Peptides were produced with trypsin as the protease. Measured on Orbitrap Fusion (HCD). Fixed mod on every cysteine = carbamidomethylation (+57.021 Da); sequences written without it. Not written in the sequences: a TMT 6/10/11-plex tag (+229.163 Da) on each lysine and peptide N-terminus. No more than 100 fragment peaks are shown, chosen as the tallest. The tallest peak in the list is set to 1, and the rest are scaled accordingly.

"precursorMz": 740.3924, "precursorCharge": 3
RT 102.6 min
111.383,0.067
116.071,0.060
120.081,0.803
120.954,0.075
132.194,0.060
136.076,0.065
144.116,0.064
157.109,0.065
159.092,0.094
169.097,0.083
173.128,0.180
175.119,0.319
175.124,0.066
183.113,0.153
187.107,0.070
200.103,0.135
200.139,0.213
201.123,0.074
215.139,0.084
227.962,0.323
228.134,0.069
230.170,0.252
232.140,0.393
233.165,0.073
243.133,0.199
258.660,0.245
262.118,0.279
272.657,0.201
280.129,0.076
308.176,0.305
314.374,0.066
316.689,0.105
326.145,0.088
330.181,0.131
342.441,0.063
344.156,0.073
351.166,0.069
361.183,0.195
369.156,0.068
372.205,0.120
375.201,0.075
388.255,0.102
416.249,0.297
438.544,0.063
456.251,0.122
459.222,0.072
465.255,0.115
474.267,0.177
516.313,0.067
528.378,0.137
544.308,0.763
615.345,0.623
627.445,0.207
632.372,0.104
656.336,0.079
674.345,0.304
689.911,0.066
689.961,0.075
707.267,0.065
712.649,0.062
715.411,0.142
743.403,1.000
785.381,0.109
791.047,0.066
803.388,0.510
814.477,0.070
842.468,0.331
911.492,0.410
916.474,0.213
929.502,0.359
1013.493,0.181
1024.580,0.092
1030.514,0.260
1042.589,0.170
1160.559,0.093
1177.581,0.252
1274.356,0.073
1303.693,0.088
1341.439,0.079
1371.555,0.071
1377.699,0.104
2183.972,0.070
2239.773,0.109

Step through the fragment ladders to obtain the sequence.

Precursor m/z = 740.3924, charge = 3+, neutral mass = 2218.155 Da.

Here is the y series, read from the C-terminus and starting from water plus a proton (19.018):
y1 175.119: +156.101 = R
y2 232.140: +57.021 = G
y3 361.183: +129.043 = E
y4 474.267: +113.084 = L/I
y6 674.345: +200.078 = a gap (could be A + E, in either order)
y7 803.388: +129.043 = E
y8 916.474: +113.086 = L/I
y9 1030.514: +114.040 = N
y10 1177.581: +147.067 = F
y12 1377.699: +200.118 = a gap (could be L/I + S, or T + V, in either order)
The last y ion falls 841.46 short of MH+, which corresponds to a stretch of undetermined residues

In the b series, reading runs from the N-terminus and begins at a proton (1.007):
b1 416.249: +415.242 = W with the terminal +229.16
b2 544.308: +128.059 = Q
b3 615.345: +71.037 = A
b4 743.403: +128.058 = Q
b5 842.468: +99.065 = V
b6 929.502: +87.034 = S
b7 1042.589: +113.087 = L/I
b9 1303.693: +261.104 = a gap (could be F + N, in either order)

Sequence with mass gaps: WQAQVSLFNLE{200.078}LEGR. Mass does not tell L from I, so L stands for either.

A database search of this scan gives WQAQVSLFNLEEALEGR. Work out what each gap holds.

200.078 Da is EA, whose residues add up to 200.080.
Its calculated mass is 2218.159 Da, and the precursor gives 2218.155.

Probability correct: 99%
Interpreted peaks: immonium F 120.08, y1-H2O 157.11, immonium W 159.09, int(VS-H2O) 169.10, int(SL-CO) 173.13, y1 175.12, int(SL-H2O) 183.11, int(VS) 187.11, int(QA) 200.10, int(QV-CO) 200.14, int(SL) 201.12, int(LE-CO) 215.14, int(QV) 228.13, cleaved tag 230.17, y2 232.14, int(LE) 243.13, int(FN) 262.12, y3-NH3 344.16, y3 361.18, int(LFN) 375.20, a1 388.26, b1 416.25, y4 474.27, a2 516.31, b2 544.31, b3 615.35, y6-H2O 656.34, y6 674.35, a4 715.41, b4 743.40, y7-H2O 785.38, y7 803.39, a5 814.48, b5 842.47, b6-H2O 911.49, y8 916.47, b6 929.50, y9-NH3 1013.49, b7-H2O 1024.58, y9 1030.51, b7 1042.59, y10-NH3 1160.56, y10 1177.58, b9 1303.69, y12 1377.70